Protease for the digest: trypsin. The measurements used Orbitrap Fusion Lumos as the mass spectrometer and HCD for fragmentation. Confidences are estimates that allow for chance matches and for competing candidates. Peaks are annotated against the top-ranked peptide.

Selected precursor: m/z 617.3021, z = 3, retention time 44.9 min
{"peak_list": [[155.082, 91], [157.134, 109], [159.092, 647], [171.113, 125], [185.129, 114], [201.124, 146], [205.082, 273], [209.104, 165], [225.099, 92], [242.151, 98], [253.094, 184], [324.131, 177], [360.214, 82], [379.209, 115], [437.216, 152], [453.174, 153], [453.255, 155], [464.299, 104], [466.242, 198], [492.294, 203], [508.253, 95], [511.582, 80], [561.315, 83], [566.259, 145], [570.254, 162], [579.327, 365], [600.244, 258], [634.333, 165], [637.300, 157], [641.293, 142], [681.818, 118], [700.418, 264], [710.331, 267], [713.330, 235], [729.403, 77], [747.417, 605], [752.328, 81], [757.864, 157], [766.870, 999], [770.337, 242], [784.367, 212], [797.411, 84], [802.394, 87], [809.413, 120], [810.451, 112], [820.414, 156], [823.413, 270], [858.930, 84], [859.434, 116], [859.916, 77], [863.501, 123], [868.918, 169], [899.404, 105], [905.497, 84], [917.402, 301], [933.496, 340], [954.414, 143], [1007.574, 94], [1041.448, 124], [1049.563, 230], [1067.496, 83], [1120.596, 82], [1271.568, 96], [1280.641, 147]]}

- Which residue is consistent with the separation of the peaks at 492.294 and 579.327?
  Here the gap is 87.033, a match for serine (S) with its residue mass of 87.032.

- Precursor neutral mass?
  Taking the proton mass 1.00728 off the m/z and then multiplying by 3 gives 1848.884 Da.

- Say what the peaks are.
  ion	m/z
IA-CO internal	157.134
immonium W	159.092
b2	171.113
IA internal	185.129
y2	205.082
AH internal	209.104
HS internal	225.099
GIA internal	242.151
HD internal	253.094
AHD internal	324.131
GIAH internal	379.209
AHDL internal	437.216
EAHD internal	453.174
a5	464.299
b5	492.294
b6-H2O	561.315
y5	570.254
b6	579.327
y6	641.293
b8-H2O	729.403
b8	747.417
y7-H2O	752.328
b14-H2O++	757.864
b14++	766.870
y7	770.337
b15++	823.413
b16++	858.930
b16++ iso1	859.434
a9	905.497
y8	917.402
b9	933.496
y11	1271.568
b12	1280.641

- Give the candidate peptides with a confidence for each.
  IGIAHSPAWFEAHDLAD - 99%

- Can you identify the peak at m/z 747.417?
  At m/z 747.417 the ion is b8, which denotes the first 8 residues (IGIAHSPA), charge 1+.

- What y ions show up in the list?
  y2, y5, y6, y7, y8 and y11.